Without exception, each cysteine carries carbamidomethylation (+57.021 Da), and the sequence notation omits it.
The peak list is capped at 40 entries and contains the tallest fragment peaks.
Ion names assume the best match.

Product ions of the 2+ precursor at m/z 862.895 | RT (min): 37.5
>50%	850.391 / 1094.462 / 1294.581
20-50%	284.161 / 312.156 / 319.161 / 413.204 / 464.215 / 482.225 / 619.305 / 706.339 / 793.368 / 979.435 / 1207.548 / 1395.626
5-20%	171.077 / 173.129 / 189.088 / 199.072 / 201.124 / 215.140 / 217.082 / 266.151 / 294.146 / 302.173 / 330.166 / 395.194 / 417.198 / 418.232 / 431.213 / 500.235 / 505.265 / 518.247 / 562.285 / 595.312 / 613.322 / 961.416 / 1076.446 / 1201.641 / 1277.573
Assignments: 319.161 [y3] | 418.232 [y4] | 505.265 [y5] | 562.285 [y6] | 619.305 [y7] | 706.339 [y8] | 793.368 [y9] | 850.391 [y10] | 979.435 [y11] | 1094.462 [y12] | 1207.548 [y13] | 1294.581 [y14] | 1395.626 [y15] | 217.082 [b2] | 330.166 [b3] | 431.213 [b4] | 518.247 [b5] | 961.416 [y11-H2O] | 1076.446 [y12-H2O] | 199.072 [b2-H2O] | 312.156 [b3-H2O] | 413.204 [b4-H2O] | 500.235 [b5-H2O] | 613.322 [b6-H2O] | 189.088 [a2] | 302.173 [a3] | 173.129 [internal SI-CO] | 201.124 [internal SI] | 215.140 [internal IT] | 417.198 [internal TSLD]
Best candidate: ESITSLDEGSSGGSVGN(deam)K (confidence 99%)
Mods: deamidation on N17 | Formula: C68H113N19O33 | Calculated monoisotopic mass: 1723.7748 Da | Matched intensity: 84% | Species: Homo sapiens

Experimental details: Species: Homo sapiens. Dissociation method: HCD.